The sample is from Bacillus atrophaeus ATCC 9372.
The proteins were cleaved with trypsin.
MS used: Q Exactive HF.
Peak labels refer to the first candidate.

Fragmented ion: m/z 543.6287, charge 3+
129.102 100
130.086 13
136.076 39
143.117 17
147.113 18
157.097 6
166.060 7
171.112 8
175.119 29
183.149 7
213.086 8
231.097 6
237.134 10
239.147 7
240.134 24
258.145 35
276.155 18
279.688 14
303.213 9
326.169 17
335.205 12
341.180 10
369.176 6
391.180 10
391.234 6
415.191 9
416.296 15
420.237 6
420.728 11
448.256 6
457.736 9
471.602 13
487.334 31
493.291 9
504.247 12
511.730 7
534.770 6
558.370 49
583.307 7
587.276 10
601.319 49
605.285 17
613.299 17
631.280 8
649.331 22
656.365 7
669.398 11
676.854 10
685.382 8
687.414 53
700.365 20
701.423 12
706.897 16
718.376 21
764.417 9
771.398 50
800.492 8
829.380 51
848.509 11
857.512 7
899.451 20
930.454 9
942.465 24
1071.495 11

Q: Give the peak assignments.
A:
ion	m/z
y1 +R	175.119
y2 +K	303.213
y3 +I	416.296
y4 +A	487.334
y5 +A	558.370
y5 2+	279.688
y6 +E	687.414
y7 +L	800.492
y8 +G	857.512
y13 2+	706.897
y13 3+	471.602
y14 2+ +D	764.417
b8	829.380
b8 2+	415.191
b9 +L	942.465
b10 +E	1071.495
y6-H2O	669.398
y6-H2O 2+	335.205

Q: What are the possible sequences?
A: TDARAQEGLEAAIKR, probability 0.99